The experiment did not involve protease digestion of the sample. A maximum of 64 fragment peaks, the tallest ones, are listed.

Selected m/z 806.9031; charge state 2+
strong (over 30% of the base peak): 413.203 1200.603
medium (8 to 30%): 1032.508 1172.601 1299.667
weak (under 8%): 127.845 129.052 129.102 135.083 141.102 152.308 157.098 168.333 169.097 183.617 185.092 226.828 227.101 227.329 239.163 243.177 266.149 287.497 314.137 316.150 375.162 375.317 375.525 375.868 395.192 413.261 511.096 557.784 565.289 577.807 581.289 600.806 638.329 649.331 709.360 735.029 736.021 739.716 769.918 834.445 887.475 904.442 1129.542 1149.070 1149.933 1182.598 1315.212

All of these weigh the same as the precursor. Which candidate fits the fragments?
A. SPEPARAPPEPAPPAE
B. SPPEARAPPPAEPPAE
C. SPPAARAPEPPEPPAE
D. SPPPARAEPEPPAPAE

Answer: A
Matches among the b and y ions: 15 for A, 9 for B, 6 for C and 7 for D.

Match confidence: high
Peaks accounted for: {"316.150": "y3", "413.203": "y4", "581.289": "y6", "904.442": "y9", "1299.667": "y13", "185.092": "b2", "314.137": "b3", "638.329": "b6", "709.360": "b7", "1032.508": "b10", "1129.542": "b11", "565.289": "b11²⁺", "1200.603": "b12", "600.806": "b12²⁺", "649.331": "b13²⁺", "395.192": "y4-H2O", "557.784": "y11-NH3²⁺", "1182.598": "b12-H2O", "157.098": "a2", "1172.601": "a12", "141.102": "internal PA-CO", "169.097": "internal PA", "227.101": "internal PE", "266.149": "internal APP"}